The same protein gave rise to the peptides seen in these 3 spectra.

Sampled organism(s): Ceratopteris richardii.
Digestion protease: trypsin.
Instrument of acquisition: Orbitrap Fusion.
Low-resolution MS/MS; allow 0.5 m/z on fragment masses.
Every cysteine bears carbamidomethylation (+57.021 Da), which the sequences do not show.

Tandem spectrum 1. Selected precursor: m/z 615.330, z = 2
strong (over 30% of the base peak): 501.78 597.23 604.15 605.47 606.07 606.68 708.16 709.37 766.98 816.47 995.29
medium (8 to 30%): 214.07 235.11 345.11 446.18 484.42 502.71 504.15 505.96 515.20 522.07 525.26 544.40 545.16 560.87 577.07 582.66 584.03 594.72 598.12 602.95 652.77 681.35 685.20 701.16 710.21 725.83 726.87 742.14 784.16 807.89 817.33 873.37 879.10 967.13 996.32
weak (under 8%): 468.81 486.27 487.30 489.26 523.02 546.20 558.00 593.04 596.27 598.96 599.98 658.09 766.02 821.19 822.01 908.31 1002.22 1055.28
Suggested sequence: YASSLYVTAVR
Conf.: firm
Fragment matches: parent-H2O++ = 606.07; y6 = 708.16; y9 = 995.29; y5 = 545.16; y9 M+1 = 996.32; b5 = 522.07; y4 = 446.18; y3 = 345.11; b7 = 784.16; b5-H2O = 504.15; b2 = 235.11; b6 = 685.20; y5 M+1 = 546.20; y7 = 821.19; b5 M+1 = 523.02; y9-H2O++ = 489.26; y8 = 908.31; b10 = 1055.28

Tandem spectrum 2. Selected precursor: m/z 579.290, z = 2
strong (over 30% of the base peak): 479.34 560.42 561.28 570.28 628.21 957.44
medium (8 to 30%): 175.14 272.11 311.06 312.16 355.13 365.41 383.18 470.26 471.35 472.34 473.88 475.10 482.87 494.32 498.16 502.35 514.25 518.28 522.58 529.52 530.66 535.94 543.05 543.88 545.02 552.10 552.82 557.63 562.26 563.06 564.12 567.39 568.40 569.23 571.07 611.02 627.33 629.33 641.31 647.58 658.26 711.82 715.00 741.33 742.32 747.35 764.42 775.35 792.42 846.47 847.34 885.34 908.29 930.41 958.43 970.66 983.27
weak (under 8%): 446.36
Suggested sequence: SLSELNMAHR
Conf.: firm
Fragment matches: y8++ = 479.34; parent-H2O++ = 570.28; y8 = 957.44; y5 = 628.21; y6 = 741.33; y4 = 514.25; y2 = 312.16; y3 = 383.18; y9++ = 535.94; b8 = 846.47; y5 M+1 = 629.33; y1 = 175.14; b7 = 775.35; y8 M+1 = 958.43; b6-NH3 = 627.33

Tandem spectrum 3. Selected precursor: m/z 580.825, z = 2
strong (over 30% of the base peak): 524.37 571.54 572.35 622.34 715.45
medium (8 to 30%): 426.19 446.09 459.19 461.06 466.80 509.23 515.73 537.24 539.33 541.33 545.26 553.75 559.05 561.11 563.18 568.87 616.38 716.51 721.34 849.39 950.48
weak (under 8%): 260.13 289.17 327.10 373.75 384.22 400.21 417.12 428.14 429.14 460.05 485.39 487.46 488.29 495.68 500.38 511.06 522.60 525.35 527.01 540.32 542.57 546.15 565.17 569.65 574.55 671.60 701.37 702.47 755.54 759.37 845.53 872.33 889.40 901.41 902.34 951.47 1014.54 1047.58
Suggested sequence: IPTQVYGIGGR
Conf.: firm
Fragment matches: y10++ = 524.37; parent-H2O++ = 571.54; y6 = 622.34; y7 = 721.34; y9-H2O++ = 466.80; y9 = 950.48; y5 = 459.19; b5 = 539.33; y8 = 849.39; y10 = 1047.58; y9 M+1 = 951.47; y3 = 289.17; b8 = 872.33; b7 = 759.37; y5 M+1 = 460.05; y4-H2O = 384.22

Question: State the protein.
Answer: ATP synthase subunit O, mitochondrial (KP509_39G036800, A0A8T2Q0F1).

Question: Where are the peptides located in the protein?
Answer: IPTQVYGIGGR (50-60), YASSLYVTAVR (61-71), SLSELNMAHR (148-157).

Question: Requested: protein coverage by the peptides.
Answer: 13%, that is 32 of 239 residues.